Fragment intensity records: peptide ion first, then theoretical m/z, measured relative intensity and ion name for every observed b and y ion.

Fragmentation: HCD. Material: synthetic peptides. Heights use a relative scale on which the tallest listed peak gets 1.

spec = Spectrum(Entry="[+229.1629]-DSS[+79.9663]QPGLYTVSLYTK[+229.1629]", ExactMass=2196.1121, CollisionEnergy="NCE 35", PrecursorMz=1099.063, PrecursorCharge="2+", mzs=[345.197,376.276,432.229,477.323,640.387,753.471,840.503,939.571,1040.619,1203.682,1316.766,1470.841], intensities=[0.59,1.00,0.29,0.52,0.46,0.18,0.49,0.14,0.24,0.17,0.05,0.26], label=["b1+","y1+","b2+","y2+","y3+","y4+","y5+","y6+","y7+","y8+","y9+","y11+"])

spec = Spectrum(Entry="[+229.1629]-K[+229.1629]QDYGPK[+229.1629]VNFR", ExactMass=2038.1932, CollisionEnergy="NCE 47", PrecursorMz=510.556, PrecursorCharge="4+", mzs=[175.119,294.218,322.187,358.247,415.760,436.230,446.782,495.308,497.292,502.308,523.819,525.803,535.299,574.329,587.428,605.351,622.368,726.893,830.514,989.609,1046.631,1050.598,1209.694], intensities=[0.74,0.10,0.14,0.10,1.00,0.10,0.02,0.04,0.12,0.09,0.09,0.29,0.14,0.02,0.05,0.19,0.04,0.03,0.08,0.02,0.03,0.02,0.04], label=["y1+","b1++","y2+","b2++","b3++","y3+","y5++","y6++","b4++","b7+++","y7++","b5++","y4+","b6++","b1+","y8++","b10+++","y10++","b3+","y6+","y7+","b5+","y8+"])

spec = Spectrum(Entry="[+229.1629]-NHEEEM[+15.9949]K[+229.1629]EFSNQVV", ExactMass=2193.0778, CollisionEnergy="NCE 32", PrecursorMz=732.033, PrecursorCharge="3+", mzs=[118.086,217.155,241.140,305.661,344.213,370.182,434.704,481.272,508.221,610.315,686.850,739.357,751.372,792.892,824.906,868.400,925.443,925.943,989.472], intensities=[0.10,0.27,0.05,0.22,0.15,0.39,0.46,0.32,0.22,0.27,0.39,0.17,0.66,0.24,0.51,0.56,1.00,0.78,0.88], label=["y1+","y2+","b2++","b3++","b1+","b4++","b5++","b2+","b6++","b3+","b7++","b4+","b8++","y11++","b9++","b5+","b11++","y13++","b12++"])

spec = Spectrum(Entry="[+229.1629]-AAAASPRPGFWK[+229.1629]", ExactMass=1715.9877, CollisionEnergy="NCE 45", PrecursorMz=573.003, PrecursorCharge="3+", mzs=[301.207,372.244,376.276,427.756,432.252,443.282,504.793,514.319,558.829,562.355,578.327,601.351,602.345,637.864,673.383,698.403,708.901,709.423,766.445,863.498,1116.652,1274.721], intensities=[0.58,0.60,0.64,0.10,0.04,1.00,0.02,0.99,0.04,0.47,0.03,0.67,0.18,0.03,0.03,0.05,0.06,0.24,0.31,0.66,0.03,0.03], label=["b1+","b2+","y1+","b7++","y5++","b3+","b9++","b4+","y7++","y2+","b10++","b5+","y8++","y9++","y10++","b6+","y11++","y3+","y4+","y5+","y7+","y9+"])

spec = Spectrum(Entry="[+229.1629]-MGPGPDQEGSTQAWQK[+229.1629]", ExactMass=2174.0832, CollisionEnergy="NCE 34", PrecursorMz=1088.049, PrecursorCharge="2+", mzs=[361.211,376.276,418.232,504.334,515.285,572.306,690.414,761.451,784.386,879.436,889.509,907.947,912.445,990.557,1041.487,1077.589,1134.610,1263.653,1391.712,1414.647,1485.684], intensities=[1.00,1.00,0.76,0.76,0.06,0.29,0.53,0.35,0.88,0.18,0.12,0.29,0.12,0.12,0.24,0.06,0.29,0.06,0.18,0.06,0.06], label=["b1+","y1+","b2+","y2+","b3+","b4+","y3+","y4+","b6+","y14++","y5+","y15++","b7+","y6+","b8+","y7+","y8+","y9+","y10+","b12+","b13+"])

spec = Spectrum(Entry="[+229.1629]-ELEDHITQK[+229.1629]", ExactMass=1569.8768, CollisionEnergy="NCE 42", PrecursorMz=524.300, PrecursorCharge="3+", mzs=[359.213,376.276,427.216,472.297,504.334,601.339,605.382,716.366,718.466,853.425], intensities=[0.15,0.37,0.18,0.11,0.20,0.16,0.51,1.00,0.05,0.07], label=["b1+","y1+","b5++","b2+","y2+","b3+","y3+","b4+","y4+","b5+"])

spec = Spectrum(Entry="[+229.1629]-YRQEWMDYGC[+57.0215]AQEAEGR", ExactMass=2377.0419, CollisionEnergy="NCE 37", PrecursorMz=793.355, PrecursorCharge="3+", mzs=[175.119,232.140,275.171,339.200,361.183,393.234,403.722,432.220,496.761,561.263,562.281,619.795,677.393,689.321,701.327,729.837,760.358,806.436,809.853,845.371,909.401,920.389,973.922,977.411,992.515,1009.440,1140.474,1238.583,1255.501,1386.541], intensities=[0.41,0.44,0.07,0.05,0.04,0.04,0.31,0.25,0.11,0.14,0.13,1.00,0.05,0.12,0.08,0.13,0.16,0.09,0.15,0.09,0.10,0.13,0.09,0.34,0.05,0.07,0.41,0.15,0.17,0.08], label=["y1+","y2+","b2++","b3++","y3+","b1+","b4++","y4+","b5++","y5+","b6++","b7++","b3+","y6+","b8++","b9++","y7+","b4+","b10++","b11++","b12++","y8+","b13++","y9+","b5+","b14++","y10+","b7+","y11+","y12+"])

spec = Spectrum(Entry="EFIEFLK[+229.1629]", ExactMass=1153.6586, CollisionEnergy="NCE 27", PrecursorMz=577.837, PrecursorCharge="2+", mzs=[277.118,376.276,390.202,489.360,519.245,636.428,666.313,765.471,878.555], intensities=[0.67,1.00,0.26,0.83,0.07,0.63,0.04,0.43,0.07], label=["b2+","y1+","b3+","y2+","b4+","y3+","b5+","y4+","y5+"])

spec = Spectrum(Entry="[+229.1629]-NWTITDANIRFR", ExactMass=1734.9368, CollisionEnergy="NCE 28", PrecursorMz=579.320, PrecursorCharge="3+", mzs=[175.119,296.190,322.187,344.213,353.211,388.730,446.243,478.288,496.767,530.292,553.309,603.833,631.340,696.873,705.415,707.886,744.424,776.453,781.420,845.472,891.480,960.499,992.527,1031.536,1105.611,1145.579,1206.659], intensities=[0.09,0.02,0.04,0.08,0.02,1.00,0.03,0.01,0.02,0.08,0.02,0.04,0.23,0.08,0.02,0.08,0.11,0.06,0.07,0.03,0.02,0.35,0.03,0.02,0.01,0.02,0.01], label=["y1+","y4++","y2+","b1+","y5++","y6++","y7++","y3+","y8++","b2+","y9++","y10++","b3+","y11++","y5+","b10++","b4+","y6+","b11++","b5+","y7+","b6+","y8+","b7+","y9+","b8+","y10+"])

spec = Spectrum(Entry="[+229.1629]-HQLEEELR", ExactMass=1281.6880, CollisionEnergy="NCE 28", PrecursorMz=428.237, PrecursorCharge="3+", mzs=[175.119,184.118,248.147,288.203,304.690,367.229,369.211,417.246,433.732,495.288,498.253,546.288,608.372,675.331,737.414,788.415], intensities=[0.27,0.15,1.00,0.46,0.25,0.98,0.32,0.23,0.08,0.71,0.06,0.75,0.08,1.00,0.04,0.30], label=["y1+","b1++","b2++","y2+","b3++","b1+","b4++","y3+","b5++","b2+","b6++","y4+","b3+","y5+","b4+","y6+"])

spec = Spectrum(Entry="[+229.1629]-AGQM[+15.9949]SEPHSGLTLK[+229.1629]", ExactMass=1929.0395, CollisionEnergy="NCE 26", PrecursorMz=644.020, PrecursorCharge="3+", mzs=[301.207,376.276,486.287,489.360,492.806,541.332,542.258,585.774,590.407,614.285,633.323,649.369,670.827,703.492,720.355,721.351,760.513,777.893,815.427,847.545,849.397,946.450,984.604,1081.657,1083.509], intensities=[0.02,0.15,0.03,0.16,0.07,1.00,0.38,0.29,0.32,0.13,0.05,0.02,0.23,0.10,0.04,0.10,0.33,0.04,0.02,0.46,0.63,0.01,0.05,0.07,0.01], label=["b1+","y1+","b3+","y2+","y7++","y8++","b8++","b9++","y3+","b10++","b4+","y10++","b11++","y4+","b5+","b12++","y5+","b13++","y13++","y6+","b6+","b7+","y7+","y8+","b8+"])

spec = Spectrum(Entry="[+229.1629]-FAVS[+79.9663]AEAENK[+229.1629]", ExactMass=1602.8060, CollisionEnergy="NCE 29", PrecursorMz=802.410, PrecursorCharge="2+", mzs=[376.276,377.239,448.276,490.319,547.344,619.361,690.398,819.441,890.478,914.422,1057.476,1227.582,1228.545], intensities=[0.40,0.85,1.00,0.52,0.65,0.21,0.57,0.23,0.52,0.08,0.09,0.03,0.03], label=["y1+","b1+","b2+","y2+","b3+","y3+","y4+","y5+","y6+","b6+","y7+","y9+","b9+"])

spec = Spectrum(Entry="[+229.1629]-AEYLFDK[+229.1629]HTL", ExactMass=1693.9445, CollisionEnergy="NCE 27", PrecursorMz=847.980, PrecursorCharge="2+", mzs=[301.207,370.208,430.250,593.313,663.379,697.880,706.397,727.466,731.908,782.432,842.493,853.466,968.493,989.562,1102.646,1265.709,1325.751,1394.752], intensities=[0.18,0.14,0.38,0.19,0.22,0.06,0.28,1.00,0.90,0.75,0.16,0.15,0.80,0.15,0.11,0.15,0.07,0.05], label=["b1+","y3+","b2+","b3+","b7++","y9++","b4+","y4+","b8++","b9++","y5+","b5+","b6+","y6+","y7+","y8+","b7+","y9+"])